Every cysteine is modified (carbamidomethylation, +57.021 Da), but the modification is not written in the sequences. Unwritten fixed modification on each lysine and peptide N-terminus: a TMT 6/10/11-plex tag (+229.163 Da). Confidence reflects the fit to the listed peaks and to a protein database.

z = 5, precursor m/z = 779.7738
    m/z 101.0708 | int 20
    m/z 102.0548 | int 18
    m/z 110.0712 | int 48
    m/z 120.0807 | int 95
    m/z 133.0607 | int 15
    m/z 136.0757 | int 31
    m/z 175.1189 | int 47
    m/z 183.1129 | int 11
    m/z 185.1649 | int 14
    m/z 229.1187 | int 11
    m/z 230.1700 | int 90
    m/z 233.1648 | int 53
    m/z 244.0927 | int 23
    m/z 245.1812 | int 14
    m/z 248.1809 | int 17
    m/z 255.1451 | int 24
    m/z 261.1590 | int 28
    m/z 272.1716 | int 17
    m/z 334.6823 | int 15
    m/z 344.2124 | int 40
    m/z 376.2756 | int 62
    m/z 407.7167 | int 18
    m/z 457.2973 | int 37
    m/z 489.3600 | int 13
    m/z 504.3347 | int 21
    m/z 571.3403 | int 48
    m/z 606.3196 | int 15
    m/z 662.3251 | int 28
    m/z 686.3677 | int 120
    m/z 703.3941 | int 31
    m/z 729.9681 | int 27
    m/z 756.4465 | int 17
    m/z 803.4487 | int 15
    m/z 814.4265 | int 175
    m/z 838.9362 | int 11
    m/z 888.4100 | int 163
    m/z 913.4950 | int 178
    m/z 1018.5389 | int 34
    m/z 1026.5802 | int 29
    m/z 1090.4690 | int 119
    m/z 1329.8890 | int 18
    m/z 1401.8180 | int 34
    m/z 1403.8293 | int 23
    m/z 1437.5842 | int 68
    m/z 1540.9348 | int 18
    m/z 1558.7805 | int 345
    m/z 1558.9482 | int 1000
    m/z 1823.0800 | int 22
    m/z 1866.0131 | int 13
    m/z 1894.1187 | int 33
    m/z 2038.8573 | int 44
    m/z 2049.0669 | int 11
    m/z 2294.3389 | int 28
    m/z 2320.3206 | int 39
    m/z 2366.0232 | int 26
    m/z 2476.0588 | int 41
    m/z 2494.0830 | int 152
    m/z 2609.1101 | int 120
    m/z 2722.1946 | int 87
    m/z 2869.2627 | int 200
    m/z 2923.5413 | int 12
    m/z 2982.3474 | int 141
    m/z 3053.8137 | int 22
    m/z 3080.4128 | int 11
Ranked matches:
1. NLNDQVLFIDQGNRPLFEDMTDSDCRDNAPR | almost certain, 99%
PTMs: only the fixed ones
Error: +1.6 ppm
Intensity explained: 51%
Backbone bonds with an ion: 17 of 30
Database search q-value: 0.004
Protein: Interleukin-18 (IL18, Q14116)
Location: 50-80
Precursor neutral mass: 3893.833 Da
Order not fixed by the main ion series: G12-R14, P15-D19, M20-D22, S23-D24, C25-A29
Labelled peaks:
ion	m/z
y24	2869.2627
b6	913.4950
b5	814.4265
y7	888.4100
y21	2494.0830
y25	2982.3474
b4	686.3677
y22	2609.1101
y9	1090.4690
imm F	120.0807
tag ion	230.1700
y23	2722.1946
y12	1437.5842
int. LF-CO	233.1648
b3	571.3403
y1	175.1189
y17	2038.8573
y21-H2O	2476.0588
b1	344.2124
b2	457.2973
b7	1026.5802
int. LF	261.1590
y20	2366.0232
y2-NH3	255.1451
int. DQ	244.0927
imm Q	101.0708
imm E	102.0548
y2	272.1716
int. ID	229.1187

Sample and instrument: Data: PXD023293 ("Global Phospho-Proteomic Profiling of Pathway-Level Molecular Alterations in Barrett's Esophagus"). Species: Homo sapiens. Sample conditions: material: esophageal biopsy; multiplexed: Barrett's esophagus, paired adjacent normal and non-Barrett's control biopsies. The protease used was trypsin. The measurements were made on Q Exactive HF-X. Multiply charged fragments may be listed at their singly charged m/z, since the data were charge-deconvoluted.